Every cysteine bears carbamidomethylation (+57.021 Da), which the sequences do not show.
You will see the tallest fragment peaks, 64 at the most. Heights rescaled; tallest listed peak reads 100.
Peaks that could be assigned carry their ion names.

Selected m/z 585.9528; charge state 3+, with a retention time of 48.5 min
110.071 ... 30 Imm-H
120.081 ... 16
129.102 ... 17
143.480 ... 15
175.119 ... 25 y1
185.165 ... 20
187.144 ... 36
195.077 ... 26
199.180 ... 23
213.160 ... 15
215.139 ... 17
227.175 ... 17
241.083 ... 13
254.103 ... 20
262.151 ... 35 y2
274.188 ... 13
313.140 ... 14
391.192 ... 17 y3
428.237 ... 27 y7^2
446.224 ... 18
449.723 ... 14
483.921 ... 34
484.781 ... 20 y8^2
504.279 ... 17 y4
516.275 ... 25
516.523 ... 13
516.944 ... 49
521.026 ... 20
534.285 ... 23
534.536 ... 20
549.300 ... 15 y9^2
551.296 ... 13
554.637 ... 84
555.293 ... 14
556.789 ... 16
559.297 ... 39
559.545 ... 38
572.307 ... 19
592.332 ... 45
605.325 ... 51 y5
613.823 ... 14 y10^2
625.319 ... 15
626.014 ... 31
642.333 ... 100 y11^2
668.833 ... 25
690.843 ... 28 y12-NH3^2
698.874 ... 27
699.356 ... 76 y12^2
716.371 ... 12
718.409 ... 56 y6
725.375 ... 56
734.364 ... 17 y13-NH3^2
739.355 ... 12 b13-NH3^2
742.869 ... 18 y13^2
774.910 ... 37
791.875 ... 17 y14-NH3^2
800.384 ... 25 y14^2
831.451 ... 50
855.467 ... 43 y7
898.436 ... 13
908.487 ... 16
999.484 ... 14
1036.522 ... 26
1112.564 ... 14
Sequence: RDSNGEEIHLTLESR (0.90)
Chemical formula: C71H118N24O28
Calculated mass: 1754.8547 Da
Precursor error: -10.3 ppm
Backbone bonds with an ion: 14 of 14
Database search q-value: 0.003
Neutral mass: 1754.837 Da
Residues whose order the peaks leave open: none

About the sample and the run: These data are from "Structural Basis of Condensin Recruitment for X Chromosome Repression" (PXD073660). The origin of the sample is Caenorhabditis elegans. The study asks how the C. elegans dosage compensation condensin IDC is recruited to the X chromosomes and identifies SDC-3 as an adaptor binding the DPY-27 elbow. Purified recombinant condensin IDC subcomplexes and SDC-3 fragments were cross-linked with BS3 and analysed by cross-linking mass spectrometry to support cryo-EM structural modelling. Recombinant proteins cross-linked with 0.5 mM BS3, cross-linked bands excised from SDS-PAGE, in-gel trypsin digest; Vanquish Neo with 50 cm µPAC Neo column, 60 min gradient; Orbitrap Ascend DDA, stepped HCD. Sample details: treatment: BS3 cross-linking; dose: 0.5 mM BS3; extract: in-gel trypsin digest of cross-linked bands. Proteolytic enzyme: trypsin. The peptides were measured on Orbitrap Ascend.